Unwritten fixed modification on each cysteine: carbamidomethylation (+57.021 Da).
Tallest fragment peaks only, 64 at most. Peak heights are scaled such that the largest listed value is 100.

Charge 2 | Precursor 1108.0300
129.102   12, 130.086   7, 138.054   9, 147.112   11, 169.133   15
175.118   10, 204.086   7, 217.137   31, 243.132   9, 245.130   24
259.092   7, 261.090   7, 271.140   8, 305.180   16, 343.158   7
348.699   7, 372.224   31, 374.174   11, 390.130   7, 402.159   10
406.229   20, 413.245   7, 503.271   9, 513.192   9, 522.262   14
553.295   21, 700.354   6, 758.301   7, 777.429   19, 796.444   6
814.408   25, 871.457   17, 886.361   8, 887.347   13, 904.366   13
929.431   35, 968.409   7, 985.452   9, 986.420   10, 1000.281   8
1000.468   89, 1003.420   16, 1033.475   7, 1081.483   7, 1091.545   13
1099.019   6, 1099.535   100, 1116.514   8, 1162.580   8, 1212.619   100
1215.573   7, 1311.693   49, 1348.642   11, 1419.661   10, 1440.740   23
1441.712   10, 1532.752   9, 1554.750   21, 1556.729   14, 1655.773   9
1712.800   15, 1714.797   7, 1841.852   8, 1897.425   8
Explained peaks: 147.112 (y1), 305.180 (y3), 406.229 (y4), 553.295 (y5), 700.354 (y6), 814.408 (y7), 929.431 (y8), 1000.468 (y9), 1099.535 (y10), 1212.619 (y11), 1311.693 (y12), 1440.740 (y13), 1554.750 (y14), 1841.852 (y17), 245.130 (b2), 374.174 (b3), 904.366 (b8), 1003.420 (b9), 1116.514 (b10), 1215.573 (b11), 129.102 (y1-H2O), 130.086 (y1-NH3), 758.301 (b7-NH3), 886.361 (b8-H2O), 887.347 (b8-NH3), 986.420 (b9-NH3), 217.137 (a2), 1099.019 (prec-H2O²⁺), 259.092 (EE internal), 261.090 (ME internal), 343.158 (NEV internal), 390.130 (MEE internal), 402.159 (EGTN internal)
Best candidate: LMEEGTNEVIVADNFFTGTK
Probability correct: 0.99
Competing matches: none close
PTMs: none | Chemical formula: C97H151N23O34S | Calculated mass: 2214.0515 Da | Precursor error: -2.7 ppm | Explained intensity: 69% | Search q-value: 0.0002 | Protein match: UDP-glucuronate decarboxylase (AXG93_812s1140, A0A176VXS0) | Residues: 52-71 | Protein's organism: Marchantia polymorpha | Measured neutral mass: 2214.045 Da

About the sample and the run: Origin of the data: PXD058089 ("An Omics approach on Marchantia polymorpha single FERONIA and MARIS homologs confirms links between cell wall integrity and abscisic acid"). The sample is from Marchantia polymorpha. Sample conditions: run type: fraction series; material: thallus with rhizoids; pooled conditions: Tak-1, Tak-2, Mpfer-1, Mpmri-1; extract: strong cation exchange fractionation; fraction: SCX fraction 6. Digested with trypsin. Precursors were fragmented using HCD; instrument: Q Exactive Plus.